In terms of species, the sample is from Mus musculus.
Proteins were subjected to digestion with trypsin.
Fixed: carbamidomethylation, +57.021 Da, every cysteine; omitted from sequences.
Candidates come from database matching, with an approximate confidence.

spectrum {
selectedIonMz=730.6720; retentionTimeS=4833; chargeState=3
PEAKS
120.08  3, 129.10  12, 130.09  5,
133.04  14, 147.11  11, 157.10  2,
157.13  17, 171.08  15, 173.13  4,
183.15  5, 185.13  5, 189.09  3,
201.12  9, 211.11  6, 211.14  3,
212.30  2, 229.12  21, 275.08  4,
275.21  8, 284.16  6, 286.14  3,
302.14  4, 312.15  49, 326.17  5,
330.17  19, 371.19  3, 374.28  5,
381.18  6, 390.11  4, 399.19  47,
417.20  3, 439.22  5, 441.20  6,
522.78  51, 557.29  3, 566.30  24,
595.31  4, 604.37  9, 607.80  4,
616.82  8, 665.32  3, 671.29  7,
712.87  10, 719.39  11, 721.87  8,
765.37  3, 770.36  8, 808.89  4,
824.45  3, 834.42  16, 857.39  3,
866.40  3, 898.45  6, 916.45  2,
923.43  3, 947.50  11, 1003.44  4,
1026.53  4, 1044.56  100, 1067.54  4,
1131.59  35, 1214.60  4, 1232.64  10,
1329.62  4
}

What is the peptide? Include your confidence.
ALCNDSSLDFNETKGVYEK (confidence 0.99)

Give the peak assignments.
147.11 -> y1, 439.22 -> y3, 595.31 -> y5, 824.45 -> y7, 1067.54 -> y9, 1214.60 -> y10, 607.80 -> y10++, 1329.62 -> y11, 665.32 -> y11++, 721.87 -> y12++, 765.37 -> y13++, 808.89 -> y14++, 866.40 -> y15++, 923.43 -> y16++, 1003.44 -> y17++, 185.13 -> b2, 129.10 -> y1-H2O, 130.09 -> y1-NH3, 211.11 -> y3-H2O++, 857.39 -> y15-H2O++, 157.13 -> a2, 120.08 -> immonium F, 133.04 -> immonium C(cam)